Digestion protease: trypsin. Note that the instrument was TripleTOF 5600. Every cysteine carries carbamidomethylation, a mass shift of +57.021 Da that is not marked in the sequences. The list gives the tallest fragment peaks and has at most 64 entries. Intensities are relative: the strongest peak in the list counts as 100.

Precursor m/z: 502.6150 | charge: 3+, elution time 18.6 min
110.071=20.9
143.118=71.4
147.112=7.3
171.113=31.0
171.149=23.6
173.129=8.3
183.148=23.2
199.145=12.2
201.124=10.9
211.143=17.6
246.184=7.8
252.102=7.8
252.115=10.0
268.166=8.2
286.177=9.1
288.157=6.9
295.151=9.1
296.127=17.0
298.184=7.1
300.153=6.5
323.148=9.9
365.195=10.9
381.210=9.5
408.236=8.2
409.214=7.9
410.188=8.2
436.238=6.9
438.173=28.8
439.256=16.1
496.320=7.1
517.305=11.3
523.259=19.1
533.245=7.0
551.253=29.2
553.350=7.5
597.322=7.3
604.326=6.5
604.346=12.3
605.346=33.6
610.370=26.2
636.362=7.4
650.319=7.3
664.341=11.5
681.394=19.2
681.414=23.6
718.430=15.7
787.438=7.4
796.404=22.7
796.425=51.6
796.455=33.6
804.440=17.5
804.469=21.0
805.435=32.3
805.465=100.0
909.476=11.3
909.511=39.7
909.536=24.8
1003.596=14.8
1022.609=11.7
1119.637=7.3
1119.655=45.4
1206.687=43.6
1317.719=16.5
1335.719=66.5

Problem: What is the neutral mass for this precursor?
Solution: It comes to 1504.823 Da, via (m/z − 1.00728) × 3.

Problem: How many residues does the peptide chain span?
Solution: 15 residues long.

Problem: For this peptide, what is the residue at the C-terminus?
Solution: K = lysine.

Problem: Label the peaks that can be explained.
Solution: 110.071 [imm H], 143.118 [a2], 147.112 [y1], 171.113 [b2], 246.184 [y2], 300.153 [b3], 323.148 [internal AGGH], 365.195 [internal GGHI], 439.256 [internal PLLD], 496.320 [y4], 553.350 [y5], 597.322 [b6], 610.370 [y6], 681.414 [y7], 796.425 [y8], 909.511 [y9], 1022.609 [y10], 1119.655 [y11], 1206.687 [y12], 1317.719 [y13-H2O], 1335.719 [y13]

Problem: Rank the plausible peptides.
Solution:
  AVESPLLDAGGHIVK (0.99)